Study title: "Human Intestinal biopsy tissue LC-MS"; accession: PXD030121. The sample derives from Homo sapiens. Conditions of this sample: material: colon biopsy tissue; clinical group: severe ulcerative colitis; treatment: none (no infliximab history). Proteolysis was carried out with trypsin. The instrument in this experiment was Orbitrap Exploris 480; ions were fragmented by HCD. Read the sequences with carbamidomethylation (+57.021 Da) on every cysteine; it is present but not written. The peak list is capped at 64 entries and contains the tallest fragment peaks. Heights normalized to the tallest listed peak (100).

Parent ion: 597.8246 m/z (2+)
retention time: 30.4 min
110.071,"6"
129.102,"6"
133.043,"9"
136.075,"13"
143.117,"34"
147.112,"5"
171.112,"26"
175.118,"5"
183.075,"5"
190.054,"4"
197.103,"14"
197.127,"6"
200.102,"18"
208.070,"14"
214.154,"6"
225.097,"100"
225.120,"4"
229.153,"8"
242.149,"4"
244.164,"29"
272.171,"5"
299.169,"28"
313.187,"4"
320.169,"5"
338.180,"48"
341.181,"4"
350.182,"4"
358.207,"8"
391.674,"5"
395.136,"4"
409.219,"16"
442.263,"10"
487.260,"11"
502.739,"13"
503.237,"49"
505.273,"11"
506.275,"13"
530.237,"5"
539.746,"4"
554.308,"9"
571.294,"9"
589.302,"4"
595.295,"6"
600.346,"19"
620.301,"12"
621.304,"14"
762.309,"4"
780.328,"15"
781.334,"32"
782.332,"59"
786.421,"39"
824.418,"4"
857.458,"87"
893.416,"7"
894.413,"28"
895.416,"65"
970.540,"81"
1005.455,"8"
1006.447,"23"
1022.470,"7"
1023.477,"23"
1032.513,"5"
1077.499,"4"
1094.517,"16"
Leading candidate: SHLAWINTPR [90%]
Precursor mass error: +3.4 ppm
Bonds covered: 8 of 9
Taxon: Homo sapiens
Precursor neutral mass: 1193.635 Da
Cleavage: one end was not made by the enzyme
Marked peaks: 110.071 [imm. H], 175.118 [y1], 197.103 [a2], 225.097 [b2], 272.171 [y2], 320.169 [b3-H2O], 338.180 [b3], 409.219 [b4], 487.260 [y4], 554.308 [y9^2], 589.302 [prec-NH3^2], 595.295 [b5], 600.346 [y5], 786.421 [y6], 857.458 [y7], 970.540 [y8]